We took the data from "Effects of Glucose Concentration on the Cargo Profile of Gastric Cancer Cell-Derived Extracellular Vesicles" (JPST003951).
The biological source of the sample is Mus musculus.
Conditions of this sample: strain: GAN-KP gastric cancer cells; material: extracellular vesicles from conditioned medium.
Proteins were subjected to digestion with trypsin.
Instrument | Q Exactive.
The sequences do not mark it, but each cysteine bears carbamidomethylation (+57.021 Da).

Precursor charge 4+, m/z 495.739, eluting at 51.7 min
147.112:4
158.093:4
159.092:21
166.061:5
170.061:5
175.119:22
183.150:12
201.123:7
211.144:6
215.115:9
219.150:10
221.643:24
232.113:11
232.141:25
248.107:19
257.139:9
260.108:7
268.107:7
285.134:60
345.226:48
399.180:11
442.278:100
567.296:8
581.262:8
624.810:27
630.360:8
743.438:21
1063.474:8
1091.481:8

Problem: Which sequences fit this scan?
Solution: {"FHNWFDDRAWYPLGR": "secure"}

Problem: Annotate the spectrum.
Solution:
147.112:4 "?"
158.093:4 "y1-17"
159.092:21 "imm(W)"
166.061:5 "?"
170.061:5 "?"
175.119:22 "y1"
183.150:12 "internal-PL-28"
201.123:7 "?"
211.144:6 "internal-PL"
215.115:9 "y2-17"
219.150:10 "?"
221.643:24 "y4^2+"
232.113:11 "?"
232.141:25 "y2"
248.107:19 "?"
257.139:9 "a2"
260.108:7 "?"
268.107:7 "?"
285.134:60 "b2"
345.226:48 "y3"
399.180:11 "b3"
442.278:100 "y4"
567.296:8 "y9^2+"
581.262:8 "?"
624.810:27 "y10^2+"
630.360:8 "?"
743.438:21 "?"
1063.474:8 "?"
1091.481:8 "?"